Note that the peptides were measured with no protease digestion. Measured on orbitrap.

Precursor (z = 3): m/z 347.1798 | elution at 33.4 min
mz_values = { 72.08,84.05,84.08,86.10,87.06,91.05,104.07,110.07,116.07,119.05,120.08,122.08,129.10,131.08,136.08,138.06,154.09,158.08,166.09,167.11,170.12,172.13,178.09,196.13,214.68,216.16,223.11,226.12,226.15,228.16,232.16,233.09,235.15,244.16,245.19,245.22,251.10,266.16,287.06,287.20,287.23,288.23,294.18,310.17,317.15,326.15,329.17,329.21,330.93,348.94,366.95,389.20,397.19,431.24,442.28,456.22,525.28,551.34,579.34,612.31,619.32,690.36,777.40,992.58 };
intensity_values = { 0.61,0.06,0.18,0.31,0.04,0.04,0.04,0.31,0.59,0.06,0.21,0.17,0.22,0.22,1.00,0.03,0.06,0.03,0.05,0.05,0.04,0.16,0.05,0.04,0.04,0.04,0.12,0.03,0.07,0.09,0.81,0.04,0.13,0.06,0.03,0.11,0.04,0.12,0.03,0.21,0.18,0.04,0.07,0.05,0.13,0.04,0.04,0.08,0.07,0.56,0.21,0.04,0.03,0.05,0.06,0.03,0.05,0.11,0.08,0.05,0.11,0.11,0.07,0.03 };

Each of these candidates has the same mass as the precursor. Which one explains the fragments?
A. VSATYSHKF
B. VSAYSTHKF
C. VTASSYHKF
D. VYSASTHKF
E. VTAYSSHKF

Answer: D

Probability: 0.99
Labelled peaks: 136.08: imm Y, 72.08: imm V, 110.07: imm H, 120.08: imm F, 84.08: imm K-NH3, 235.15: a2, 619.32: y5, 690.36: y6, 294.18: y2, 777.40: y7, 166.09: y1, 310.17: y5^2, 431.24: y3, 389.20: y7^2, 326.15: STH internal, 397.19: ASTH internal